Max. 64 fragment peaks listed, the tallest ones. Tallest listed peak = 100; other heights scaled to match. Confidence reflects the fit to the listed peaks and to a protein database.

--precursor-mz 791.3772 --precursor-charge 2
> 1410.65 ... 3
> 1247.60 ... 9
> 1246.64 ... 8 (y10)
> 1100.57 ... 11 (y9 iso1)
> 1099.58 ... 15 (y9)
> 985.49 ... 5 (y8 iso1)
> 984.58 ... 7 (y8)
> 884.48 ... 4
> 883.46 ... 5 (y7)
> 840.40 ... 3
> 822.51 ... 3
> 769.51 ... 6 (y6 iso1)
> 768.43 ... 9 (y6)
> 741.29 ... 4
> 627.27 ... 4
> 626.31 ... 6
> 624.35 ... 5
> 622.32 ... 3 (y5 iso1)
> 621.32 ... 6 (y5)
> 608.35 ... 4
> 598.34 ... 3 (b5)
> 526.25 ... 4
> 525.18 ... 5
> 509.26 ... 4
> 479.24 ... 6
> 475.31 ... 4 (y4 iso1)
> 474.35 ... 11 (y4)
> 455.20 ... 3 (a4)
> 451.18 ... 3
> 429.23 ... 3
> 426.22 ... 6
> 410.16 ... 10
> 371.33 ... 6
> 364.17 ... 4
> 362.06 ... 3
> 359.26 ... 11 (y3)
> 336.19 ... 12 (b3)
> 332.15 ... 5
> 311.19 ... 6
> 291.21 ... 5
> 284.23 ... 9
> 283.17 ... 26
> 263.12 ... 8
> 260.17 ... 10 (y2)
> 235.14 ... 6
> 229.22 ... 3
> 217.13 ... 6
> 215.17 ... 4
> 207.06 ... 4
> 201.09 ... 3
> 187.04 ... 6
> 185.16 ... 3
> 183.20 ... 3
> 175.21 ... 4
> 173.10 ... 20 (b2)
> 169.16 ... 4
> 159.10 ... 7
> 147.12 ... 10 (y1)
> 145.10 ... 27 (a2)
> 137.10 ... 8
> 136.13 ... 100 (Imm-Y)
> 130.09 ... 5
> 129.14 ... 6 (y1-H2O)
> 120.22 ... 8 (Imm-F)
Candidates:
1. TAYFDTDFFDVLK: 0.99
Mods: none
Elemental formula: C76H104N14O23
Theoretical neutral mass: 1580.7399 Da
Bonds covered: 11 of 12
From protein: Metallopeptidase, zinc binding (MSMEG_3000, A0QWN0)
Position in protein: 140-152
Species: Mycolicibacterium smegmatis
Stretches of unproven order: T1-A2

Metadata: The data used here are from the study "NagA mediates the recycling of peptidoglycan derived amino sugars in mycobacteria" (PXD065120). Organism of origin: Mycolicibacterium smegmatis. Conditions of this sample: material: whole cells; medium: Middlebrook 7H9; time: mid-exponential phase (OD600 0.8); genotype: wild type. Digestion enzyme: trypsin. Run on Orbitrap Fusion. Fragments were measured at unit resolution, so match them within 0.5 m/z.